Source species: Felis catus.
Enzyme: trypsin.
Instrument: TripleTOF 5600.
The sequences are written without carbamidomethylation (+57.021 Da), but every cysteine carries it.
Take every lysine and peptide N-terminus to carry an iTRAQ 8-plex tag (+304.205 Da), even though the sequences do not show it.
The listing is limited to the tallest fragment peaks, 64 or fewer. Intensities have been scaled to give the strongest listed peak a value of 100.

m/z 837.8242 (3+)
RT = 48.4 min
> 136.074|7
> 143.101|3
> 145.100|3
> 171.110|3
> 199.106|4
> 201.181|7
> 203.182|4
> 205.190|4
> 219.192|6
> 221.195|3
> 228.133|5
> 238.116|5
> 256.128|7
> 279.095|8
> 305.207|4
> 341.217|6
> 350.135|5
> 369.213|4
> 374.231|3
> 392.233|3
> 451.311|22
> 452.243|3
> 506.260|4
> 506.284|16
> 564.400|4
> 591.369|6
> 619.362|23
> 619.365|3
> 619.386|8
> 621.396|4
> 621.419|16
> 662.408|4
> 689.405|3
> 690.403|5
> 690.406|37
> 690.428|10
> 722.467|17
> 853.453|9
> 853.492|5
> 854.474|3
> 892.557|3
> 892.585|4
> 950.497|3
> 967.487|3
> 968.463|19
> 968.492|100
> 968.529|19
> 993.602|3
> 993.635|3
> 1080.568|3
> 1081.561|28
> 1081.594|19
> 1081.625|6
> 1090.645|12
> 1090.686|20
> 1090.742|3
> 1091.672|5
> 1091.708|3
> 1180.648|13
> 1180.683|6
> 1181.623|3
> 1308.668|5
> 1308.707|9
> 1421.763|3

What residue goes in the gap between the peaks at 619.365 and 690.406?
Observed difference: 71.041. Matching residue: alanine (A). Residue mass: 71.037.

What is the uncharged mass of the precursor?
(m/z − 1.00728) × 3 = 2510.451 Da.

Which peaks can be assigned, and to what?
451.311 y1 +K, 564.400 y2 +I, 621.419 y3 +G, 722.467 y4 +T, 892.585 y6 +GL, 993.635 y7 +T, 1090.686 y8 +P, 506.284 b2 +SN, 619.365 b3 +L, 690.406 b4 +A, 968.492 b6 +YD, 1081.594 b7 +I, 1180.648 b8 +V, 1308.707 b9 +Q, 950.497 b6-H2O, 591.369 a3, 662.408 a4, 171.110 int(GL), 199.106 int(PT), 228.133 int(NL), 238.116 int(PTG-H2O), 256.128 int(PTG), 279.095 int(YD), 341.217 int(IVQ), 350.135 int(AYD), 369.213 int(LPTG), 136.074 Y immonium

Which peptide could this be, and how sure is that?
SNLAYDIVQLPTGLTGIK [confident]

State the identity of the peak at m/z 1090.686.
mz=1090.686; ion=y8; description=the last 8 residues (PTGLTGIK), charge 1+

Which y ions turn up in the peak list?
y1, y2, y3, y4, y6, y7 and y8.

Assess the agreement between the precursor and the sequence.
Theory gives m/z 837.8263; the error is then -2.5 ppm.

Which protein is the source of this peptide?
Heat shock 70 kDa protein 4 (HSPA4, A0ABI7ZTF3), residues 85 to 102.